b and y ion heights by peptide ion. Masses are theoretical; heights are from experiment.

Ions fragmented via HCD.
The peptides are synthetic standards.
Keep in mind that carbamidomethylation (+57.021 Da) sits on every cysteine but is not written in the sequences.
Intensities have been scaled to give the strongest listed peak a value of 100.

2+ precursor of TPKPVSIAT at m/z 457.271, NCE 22
120.066 / 59 = y1+
191.103 / 62 = y2+
199.108 / 3 = b2+
304.187 / 2 = y3+
305.682 / 2 = b6++
327.203 / 4 = b3+
362.224 / 23 = b7++
391.219 / 1 = y4+
397.742 / 60 = b8++
406.747 / 6 = y8++
523.324 / 6 = b5+
587.340 / 1 = y6+
610.356 / 30 = b6+
715.435 / 2 = y7+
723.440 / 100 = b7+
794.477 / 53 = b8+
812.488 / 2 = y8+

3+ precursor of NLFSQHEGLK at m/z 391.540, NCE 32
147.113 / 72 = y1+
228.134 / 14 = b2+
260.197 / 7 = y2+
292.164 / 16 = y5++
317.218 / 41 = y3+
356.193 / 5 = y6++
364.180 / 2 = b6++
375.203 / 4 = b3+
399.709 / 100 = y7++
446.261 / 40 = y4+
473.243 / 31 = y8++
529.785 / 2 = y9++
583.320 / 79 = y5+
711.378 / 13 = y6+
798.410 / 44 = y7+
945.479 / 4 = y8+

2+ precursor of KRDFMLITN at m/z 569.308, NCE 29
133.061 / 44 = y1+
234.108 / 100 = y2+
285.203 / 2 = b2+
339.673 / 1 = b5++
347.193 / 7 = y3+
396.215 / 27 = b6++
400.230 / 5 = b3+
452.757 / 31 = b7++
503.281 / 30 = b8++
547.299 / 4 = b4+
678.339 / 11 = b5+
738.385 / 3 = y6+
791.423 / 56 = b6+
904.507 / 84 = b7+
1005.555 / 12 = b8+
1009.514 / 2 = y8+

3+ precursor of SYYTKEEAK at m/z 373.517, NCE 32
147.113 / 99 = y1+
218.150 / 81 = y2+
251.103 / 13 = b2+
302.669 / 11 = y5++
347.193 / 30 = y3+
353.193 / 27 = y6++
434.724 / 24 = y7++
476.235 / 86 = y4+
604.330 / 78 = y5+
705.378 / 100 = y6+
868.441 / 11 = y7+

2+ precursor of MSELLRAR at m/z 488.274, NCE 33
175.119 / 100 = y1+
219.080 / 39 = b2+
246.156 / 28 = y2+
258.174 / 4 = y4++
314.716 / 87 = y5++
348.122 / 35 = b3+
379.238 / 26 = y6++
402.257 / 9 = y3+
422.754 / 61 = y7++
461.206 / 11 = b4+
515.341 / 17 = y4+
628.425 / 14 = y5+
730.392 / 25 = b6+
757.468 / 13 = y6+
801.429 / 21 = b7+
844.500 / 22 = y7+

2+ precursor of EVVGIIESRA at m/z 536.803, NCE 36
229.118 / 31 = b2+
246.156 / 1 = y2+
288.161 / 2 = y5++
328.187 / 2 = b3+
333.188 / 30 = y3+
385.208 / 4 = b4+
462.231 / 27 = y4+
575.315 / 74 = y5+
688.399 / 17 = y6+
745.420 / 100 = y7+
827.451 / 2 = b8+
844.489 / 63 = y8+